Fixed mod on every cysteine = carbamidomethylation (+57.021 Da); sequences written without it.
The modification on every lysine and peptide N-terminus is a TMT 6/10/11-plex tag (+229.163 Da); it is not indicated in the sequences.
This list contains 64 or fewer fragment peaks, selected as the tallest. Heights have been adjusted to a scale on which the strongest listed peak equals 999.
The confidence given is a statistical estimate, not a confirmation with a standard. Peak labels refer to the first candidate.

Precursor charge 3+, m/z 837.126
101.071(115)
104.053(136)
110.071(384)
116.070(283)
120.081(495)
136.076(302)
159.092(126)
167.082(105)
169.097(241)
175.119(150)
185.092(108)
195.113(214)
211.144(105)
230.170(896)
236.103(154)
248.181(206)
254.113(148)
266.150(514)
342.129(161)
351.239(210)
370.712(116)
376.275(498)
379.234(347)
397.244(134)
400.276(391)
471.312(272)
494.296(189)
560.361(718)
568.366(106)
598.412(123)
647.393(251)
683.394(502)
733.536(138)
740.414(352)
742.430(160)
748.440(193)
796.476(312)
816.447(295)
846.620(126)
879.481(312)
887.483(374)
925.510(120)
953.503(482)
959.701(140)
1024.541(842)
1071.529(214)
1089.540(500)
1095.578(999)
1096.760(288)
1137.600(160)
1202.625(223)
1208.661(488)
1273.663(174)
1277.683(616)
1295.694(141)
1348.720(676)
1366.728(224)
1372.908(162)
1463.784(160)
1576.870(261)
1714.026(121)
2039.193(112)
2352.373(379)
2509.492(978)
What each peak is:
mz,ion
110.071,imm. H
116.070,y1
120.081,imm. F
211.144,y2-H2O
230.170,cleaved tag
266.150,int(PAP)
379.234,y4-H2O
397.244,y4
494.296,y5
816.447,b5
925.510,a6
953.503,b6
1024.541,b7
1095.578,b8
1208.661,b9
1277.683,b10-H2O
1295.694,b10
1348.720,b11-H2O
1366.728,b11
1463.784,b12
1576.870,b13
Leading candidate: NPLFDHAALSAPLPAPSSPPALP [firm]
Elemental formula: C114[13C]4H182N27[15N]O32
Calculated mass: 2508.3579 Da
Backbone bonds with an ion: 12 of 22
Residues the ladder does not order: N1-D5, P14-S18, P20-L22

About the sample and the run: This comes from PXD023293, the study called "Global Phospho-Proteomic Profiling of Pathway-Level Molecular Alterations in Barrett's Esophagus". The sample originates from Homo sapiens. Recorded for this sample: material: esophageal biopsy; multiplexed: Barrett's esophagus, paired adjacent normal and non-Barrett's control biopsies. The peptides result from digestion with trypsin. The mass spectrometer used for acquisition was Q Exactive HF-X. Peaks come from MaxQuant's processed lists, in which most multiply charged fragments are given as 1+.